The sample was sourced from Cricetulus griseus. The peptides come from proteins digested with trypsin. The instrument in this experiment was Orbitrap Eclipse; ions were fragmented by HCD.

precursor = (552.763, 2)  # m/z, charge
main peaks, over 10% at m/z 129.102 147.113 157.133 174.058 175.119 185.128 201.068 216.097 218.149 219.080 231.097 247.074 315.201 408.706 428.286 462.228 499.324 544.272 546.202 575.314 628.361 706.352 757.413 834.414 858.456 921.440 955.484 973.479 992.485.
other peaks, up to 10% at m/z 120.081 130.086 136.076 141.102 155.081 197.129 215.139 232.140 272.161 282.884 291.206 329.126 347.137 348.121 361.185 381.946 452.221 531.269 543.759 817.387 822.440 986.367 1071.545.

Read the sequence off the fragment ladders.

With m/z 552.763 and charge 2+, the precursor has a neutral mass of 1103.511 Da.

y ladder as read from the C-terminus, with water plus a proton (19.018) as the base:
y1 147.113: +128.095 = K
y2 218.149: +71.036 = A
y3 315.201: +97.052 = P
y4 428.286: +113.085 = L/I
y5 499.324: +71.038 = A
y6 628.361: +129.037 = E
y7 757.413: +129.052 = E
y8 858.456: +101.043 = T
y9 973.479: +115.023 = D
The gap from the last y ion to the whole peptide (MH+) is 131.04, which corresponds to M

b ions, from the N-terminus, starting at a proton (1.007):
b2 247.074: +246.067 = maybe D + M; order not shown
b3 348.121: +101.047 = T

Peptide match MDTEEALPAK; calc. mass 1103.517 Da. Telling L from I takes more than these masses.

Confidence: firm, 99%
Annotated peaks: {"147.113": "y1 +K", "218.149": "y2 +A", "315.201": "y3 +P", "428.286": "y4 +L", "499.324": "y5 +A", "628.361": "y6 +E", "757.413": "y7 +E", "858.456": "y8 +T", "973.479": "y9 +D", "247.074": "b2 +MD", "348.121": "b3 +T", "129.102": "y1-H2O", "130.086": "y1-NH3", "219.080": "a2", "543.759": "parent-H2O^2"}
Likely also present: IASQMITEGR, 2+, precursor 553.29. Ions: y1 175.119, b2 185.128, y2 232.140, b3 272.161, y4 462.228, y5 575.314, y6 706.352, y7 834.414, y8 921.440, y9 992.485